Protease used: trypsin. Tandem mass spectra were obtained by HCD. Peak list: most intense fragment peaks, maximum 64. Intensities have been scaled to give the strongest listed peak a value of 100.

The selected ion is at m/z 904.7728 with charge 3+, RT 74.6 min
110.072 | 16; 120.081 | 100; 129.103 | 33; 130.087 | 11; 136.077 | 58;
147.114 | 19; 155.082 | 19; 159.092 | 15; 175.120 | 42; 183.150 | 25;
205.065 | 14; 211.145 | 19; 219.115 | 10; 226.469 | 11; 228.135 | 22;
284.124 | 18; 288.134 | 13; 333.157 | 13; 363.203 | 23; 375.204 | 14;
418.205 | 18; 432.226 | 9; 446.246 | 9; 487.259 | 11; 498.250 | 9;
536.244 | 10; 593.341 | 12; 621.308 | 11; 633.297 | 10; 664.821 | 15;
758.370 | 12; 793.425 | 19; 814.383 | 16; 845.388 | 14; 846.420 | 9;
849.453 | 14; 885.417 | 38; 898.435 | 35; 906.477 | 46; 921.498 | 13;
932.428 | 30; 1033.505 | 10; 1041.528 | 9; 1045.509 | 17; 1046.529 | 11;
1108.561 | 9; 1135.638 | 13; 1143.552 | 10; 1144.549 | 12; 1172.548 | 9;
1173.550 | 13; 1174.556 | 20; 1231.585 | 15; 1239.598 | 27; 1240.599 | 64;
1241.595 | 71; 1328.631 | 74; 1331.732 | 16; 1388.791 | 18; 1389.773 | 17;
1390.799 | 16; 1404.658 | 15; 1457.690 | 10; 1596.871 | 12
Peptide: DYKEPPPAPLFEPGELSSWSFYR
Confidence: 99%
Matched intensity: 42% | Cleavages seen: 14 of 22 | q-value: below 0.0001
Fragment ions: y1 = 175.12 | y5 = 758.37 | y6 = 845.39 | y7 = 932.43 | y8 = 1045.51 | y9 = 1174.56 | y10 = 1231.59 | y11 = 1328.63 | y11++ = 664.82 | y12 = 1457.69 | b4 = 536.24 | b5 = 633.30 | b8 = 898.44 | b9++ = 498.25 | b10 = 1108.56 | y20-H2O++ = 1144.55 | int EPG = 284.12 | int PPPA = 363.20 | int PLFE = 487.26 | imm F = 120.08 | imm Y = 136.08 | imm W = 159.09